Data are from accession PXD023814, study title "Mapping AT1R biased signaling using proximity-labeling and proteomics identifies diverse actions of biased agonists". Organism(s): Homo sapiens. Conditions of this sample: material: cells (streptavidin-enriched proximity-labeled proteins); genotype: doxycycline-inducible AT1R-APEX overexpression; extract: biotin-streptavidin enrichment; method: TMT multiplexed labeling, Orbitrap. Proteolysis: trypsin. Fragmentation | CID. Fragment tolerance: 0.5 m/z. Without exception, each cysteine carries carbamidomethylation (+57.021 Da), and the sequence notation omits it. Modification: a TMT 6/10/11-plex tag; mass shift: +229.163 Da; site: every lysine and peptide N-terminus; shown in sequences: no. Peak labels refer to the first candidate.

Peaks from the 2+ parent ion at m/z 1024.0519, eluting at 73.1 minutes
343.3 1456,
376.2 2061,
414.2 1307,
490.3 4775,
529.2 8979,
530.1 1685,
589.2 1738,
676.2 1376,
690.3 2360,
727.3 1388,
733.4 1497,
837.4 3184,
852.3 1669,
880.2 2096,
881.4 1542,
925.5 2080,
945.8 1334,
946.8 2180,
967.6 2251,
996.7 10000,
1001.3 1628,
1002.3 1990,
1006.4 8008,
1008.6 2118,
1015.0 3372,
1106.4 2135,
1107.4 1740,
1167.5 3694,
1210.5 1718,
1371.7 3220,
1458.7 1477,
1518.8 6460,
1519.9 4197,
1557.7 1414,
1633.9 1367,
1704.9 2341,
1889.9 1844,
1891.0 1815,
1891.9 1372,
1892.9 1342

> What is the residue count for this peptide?
15 residues in total.

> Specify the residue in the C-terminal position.
It is lysine (K).

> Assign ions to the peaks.
m/z 376.2: y1
m/z 490.3: y3
m/z 589.2: y4
m/z 690.3: y5
m/z 837.4: y6
m/z 1167.5: y9
m/z 1371.7: y11
m/z 1518.8: y12
m/z 1633.9: y13
m/z 1704.9: y14
m/z 343.3: b1
m/z 414.2: b2
m/z 529.2: b3
m/z 676.2: b4
m/z 733.4: b5
m/z 880.2: b6
m/z 967.6: b7
m/z 1210.5: b9
m/z 1458.7: b11
m/z 1557.7: b12
m/z 852.3: a6
m/z 1015.0: prec-H2O^2
m/z 530.1: b3 isotope
m/z 1519.9: y12 isotope

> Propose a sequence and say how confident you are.
IADFGFSNEFTVGGK, probability 99%

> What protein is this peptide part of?
MAP/microtubule affinity-regulating kinase 3 (MARK3, P27448), residues 194 to 208.